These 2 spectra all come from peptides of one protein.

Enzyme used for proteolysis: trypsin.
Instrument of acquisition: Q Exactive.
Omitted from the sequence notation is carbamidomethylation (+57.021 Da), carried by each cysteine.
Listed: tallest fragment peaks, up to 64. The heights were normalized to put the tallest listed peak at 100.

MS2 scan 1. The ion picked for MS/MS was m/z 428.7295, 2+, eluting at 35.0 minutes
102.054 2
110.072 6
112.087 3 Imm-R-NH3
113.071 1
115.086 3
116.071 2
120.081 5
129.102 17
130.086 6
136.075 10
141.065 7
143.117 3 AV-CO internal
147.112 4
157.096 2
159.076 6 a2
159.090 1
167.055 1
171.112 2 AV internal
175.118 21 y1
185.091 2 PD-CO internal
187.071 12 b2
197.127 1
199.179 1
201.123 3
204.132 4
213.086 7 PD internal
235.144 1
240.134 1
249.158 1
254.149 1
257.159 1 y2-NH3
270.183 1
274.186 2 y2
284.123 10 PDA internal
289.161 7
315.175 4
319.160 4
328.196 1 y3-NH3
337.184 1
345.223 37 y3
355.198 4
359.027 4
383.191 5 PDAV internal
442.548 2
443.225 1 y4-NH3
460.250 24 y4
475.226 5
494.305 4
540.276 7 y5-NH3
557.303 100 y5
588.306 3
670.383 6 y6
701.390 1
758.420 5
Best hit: ADIPDAVR, probability 99%
Probable co-eluting peptide: VGLIADNR/2 at m/z 429.25, with b2 = 157.096, b3 = 270.183, y2 = 289.161, y4 = 475.226, y5 = 588.306, y6 = 701.390

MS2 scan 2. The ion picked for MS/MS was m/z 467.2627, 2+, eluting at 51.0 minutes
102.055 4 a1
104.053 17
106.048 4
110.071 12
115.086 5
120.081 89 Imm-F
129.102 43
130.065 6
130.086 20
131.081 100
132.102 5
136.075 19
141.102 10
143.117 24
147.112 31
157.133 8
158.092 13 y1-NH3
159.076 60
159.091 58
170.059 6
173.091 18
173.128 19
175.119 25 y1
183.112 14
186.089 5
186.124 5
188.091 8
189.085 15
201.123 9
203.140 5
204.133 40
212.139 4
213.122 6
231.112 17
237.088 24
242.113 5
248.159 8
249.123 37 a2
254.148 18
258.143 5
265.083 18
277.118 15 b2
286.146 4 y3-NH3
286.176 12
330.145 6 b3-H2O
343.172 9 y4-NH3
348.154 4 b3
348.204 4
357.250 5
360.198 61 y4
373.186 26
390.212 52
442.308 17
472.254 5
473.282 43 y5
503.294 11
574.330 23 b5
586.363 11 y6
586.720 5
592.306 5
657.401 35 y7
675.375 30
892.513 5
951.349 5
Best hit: EFALIGGAR, probability 99%

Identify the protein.
Beta-galactosidase (HMPREF9195_01651, A0AA87TEP4, Treponema medium).

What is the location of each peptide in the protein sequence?
ADIPDAVR (674-681), EFALIGGAR (716-724).

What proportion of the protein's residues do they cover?
17 of 756 residues, which is 2%.